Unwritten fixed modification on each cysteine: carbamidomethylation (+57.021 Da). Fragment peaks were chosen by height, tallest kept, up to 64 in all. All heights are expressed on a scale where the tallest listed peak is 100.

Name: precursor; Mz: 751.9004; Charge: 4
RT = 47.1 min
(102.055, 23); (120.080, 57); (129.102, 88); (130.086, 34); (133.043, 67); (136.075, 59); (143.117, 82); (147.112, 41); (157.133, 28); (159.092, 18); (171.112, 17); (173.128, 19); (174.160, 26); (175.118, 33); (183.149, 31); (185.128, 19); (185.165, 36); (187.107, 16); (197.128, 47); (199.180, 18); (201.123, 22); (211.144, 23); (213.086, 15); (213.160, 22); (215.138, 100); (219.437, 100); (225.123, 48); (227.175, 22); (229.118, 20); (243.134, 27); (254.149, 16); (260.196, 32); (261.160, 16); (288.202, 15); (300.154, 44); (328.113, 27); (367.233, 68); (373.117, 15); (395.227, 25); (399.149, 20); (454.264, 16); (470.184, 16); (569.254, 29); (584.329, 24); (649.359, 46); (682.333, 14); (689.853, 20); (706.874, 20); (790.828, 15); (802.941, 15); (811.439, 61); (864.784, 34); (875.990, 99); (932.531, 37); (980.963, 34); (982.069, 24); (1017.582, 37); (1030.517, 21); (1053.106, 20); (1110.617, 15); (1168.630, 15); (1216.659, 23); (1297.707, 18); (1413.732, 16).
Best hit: ELGICPDDAAVIPIKN[+0.9840]N[+0.9840]RFYTIEILK
ID confidence: very high, 98%
Not ruled out: none close
Modifications: deamidation on N16 and deamidation on N17
Molecular formula: C136H218N32O42S
Precursor mass error: +3.3 ppm
Intensity explained: 71%
Backbone bonds with an ion: 14 of 25
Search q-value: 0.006
Order not fixed by the main ion series: E1-L2, P6-D7, P13-K15, N17-I24
Identified fragments: 102.055 -> a1 | 120.080 -> immonium F | 129.102 -> y1-H2O | 130.086 -> y1-NH3 | 133.043 -> immonium C(cam) | 136.075 -> immonium Y | 143.117 -> internal LG-CO | 147.112 -> y1 | 171.112 -> internal LG | 183.149 -> internal IP-CO | 185.165 -> internal VI-CO | 199.180 -> internal IL-CO | 211.144 -> internal IP | 213.086 -> internal PD | 213.160 -> internal VI | 215.138 -> a2 | 225.123 -> b2-H2O | 227.175 -> internal IL | 243.134 -> b2 | 260.196 -> y2 | 300.154 -> b3 | 328.113 -> internal PDD | 373.117 -> internal CPD | 395.227 -> b4-H2O | 399.149 -> internal PDDA | 454.264 -> internal PIKN[+0.9840] | 470.184 -> internal PDDAA | 569.254 -> internal PDDAAV | 584.329 -> y14^3+ | 649.359 -> y10^2+ | 706.874 -> y11^2+ | 811.439 -> y21^3+ | 864.784 -> y22^3+ | 875.990 -> y14^2+ | 932.531 -> y15^2+ | 982.069 -> y16^2+ | 1017.582 -> y17^2+ | 1053.106 -> y18^2+ | 1110.617 -> y19^2+ | 1216.659 -> y21^2+ | 1297.707 -> y10

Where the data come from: Sampled organism(s): Homo sapiens. Sample conditions: material: ancient dental calculus. The peptides result from digestion with trypsin.